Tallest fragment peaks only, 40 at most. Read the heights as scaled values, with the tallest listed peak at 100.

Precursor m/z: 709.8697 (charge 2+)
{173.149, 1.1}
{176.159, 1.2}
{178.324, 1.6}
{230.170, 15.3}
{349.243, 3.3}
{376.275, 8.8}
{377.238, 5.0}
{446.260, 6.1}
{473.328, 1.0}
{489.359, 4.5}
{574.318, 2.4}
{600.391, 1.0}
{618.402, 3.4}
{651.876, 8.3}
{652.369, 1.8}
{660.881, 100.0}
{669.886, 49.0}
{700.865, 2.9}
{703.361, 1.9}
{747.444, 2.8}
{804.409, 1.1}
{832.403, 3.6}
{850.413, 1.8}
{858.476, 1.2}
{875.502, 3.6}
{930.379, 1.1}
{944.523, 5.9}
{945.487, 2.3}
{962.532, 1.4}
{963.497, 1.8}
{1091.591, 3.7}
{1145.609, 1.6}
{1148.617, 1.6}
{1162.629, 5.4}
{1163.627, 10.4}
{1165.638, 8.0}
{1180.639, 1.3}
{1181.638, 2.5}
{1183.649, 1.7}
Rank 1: (tmt)-FS(ph)QEEIK(tmt)
Est. probability: 0.90
Also possible: (tmt)-FS(ph)QEELK(tmt) (0.05)
Leucine and isoleucine cannot be told apart here.
PTMs: a TMT 6/10/11-plex tag on the N-terminus, phosphorylation on S2 and a TMT 6/10/11-plex tag on K7
Chemical formula: C55[13C]8H102N11[15N]2O21P
Monoisotopic mass: 1417.7260 Da
Error: -0.8 ppm
Matched intensity: 62%
Cleavages seen: 6 of 6
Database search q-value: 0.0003
Order taken from the database: none
Matched peaks (top candidate): cleaved tag at 230.17; a1 at 349.24; y1 at 376.28; b1 at 377.24; b2-98 at 446.26; y2 at 489.36; b3-98 at 574.32; y3-18 at 600.39; y3 at 618.40; parent-98(2+) at 660.88; parent-18(2+) at 700.87; b4-98 at 703.36; y4 at 747.44; b5-98 at 832.40; y5-17 at 858.48; y5 at 875.50; b5 at 930.38; y6-98 at 944.52; b6-98 at 945.49

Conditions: The sample was taken from Mus musculus. Experimental condition: strain: C57BL/6J; material: quadriceps muscle; extract: TiO2 phosphopeptide enrichment (acetyl-lysine flow-through); sex: female; mixed groups: young, aged, aged + Corylin, pooled reference. enzyme=trypsin. Recorded on Orbitrap Fusion Lumos.